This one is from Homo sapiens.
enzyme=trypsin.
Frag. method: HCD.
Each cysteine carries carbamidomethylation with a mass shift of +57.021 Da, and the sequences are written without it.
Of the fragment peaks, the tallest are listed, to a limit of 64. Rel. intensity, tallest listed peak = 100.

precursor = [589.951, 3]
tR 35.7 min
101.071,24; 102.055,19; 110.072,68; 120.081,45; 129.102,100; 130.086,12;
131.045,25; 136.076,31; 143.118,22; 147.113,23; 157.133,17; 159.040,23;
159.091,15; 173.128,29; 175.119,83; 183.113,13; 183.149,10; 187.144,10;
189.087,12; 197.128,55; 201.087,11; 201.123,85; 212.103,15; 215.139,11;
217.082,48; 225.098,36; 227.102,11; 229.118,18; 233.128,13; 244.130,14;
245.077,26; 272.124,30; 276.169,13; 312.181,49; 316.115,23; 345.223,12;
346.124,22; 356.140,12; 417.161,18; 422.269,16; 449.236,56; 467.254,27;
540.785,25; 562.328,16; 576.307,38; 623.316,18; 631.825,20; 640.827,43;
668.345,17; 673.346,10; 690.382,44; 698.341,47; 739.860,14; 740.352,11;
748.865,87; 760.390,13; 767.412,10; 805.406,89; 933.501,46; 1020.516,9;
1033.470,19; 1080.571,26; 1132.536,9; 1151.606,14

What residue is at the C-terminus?
R = arginine.

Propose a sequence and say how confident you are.
[Carbamyl]-DITDEAFKDQIHHR (confidence 0.99)

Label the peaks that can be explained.
imm. Q = 101.071, imm. E = 102.055, imm. H = 110.072, imm. F = 120.081, a1 = 131.045, b1 = 159.040, y1 = 175.119, int IT-CO = 187.144, int TD-CO = 189.087, int IT-H2O = 197.128, int EA = 201.087, int IT = 215.139, int TD = 217.082, a2 = 244.130, int DE = 245.077, b2 = 272.124, int FK = 276.169, y2 = 312.181, int DEA = 316.115, int TDE = 346.124, int TDEA = 417.161, y3 = 449.236, y7++ = 467.254, y8++ = 540.785, y9++ = 576.307, y10-H2O++ = 631.825, y10++ = 640.827, y5 = 690.382, y11++ = 698.341, y12-H2O++ = 739.860, y12-NH3++ = 740.352, y12++ = 748.865, y6 = 805.406, y7 = 933.501, y8 = 1080.571, y9 = 1151.606

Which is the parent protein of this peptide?
Formimidoyltransferase-cyclodeaminase (FTCD, O95954), residues 504 to 517.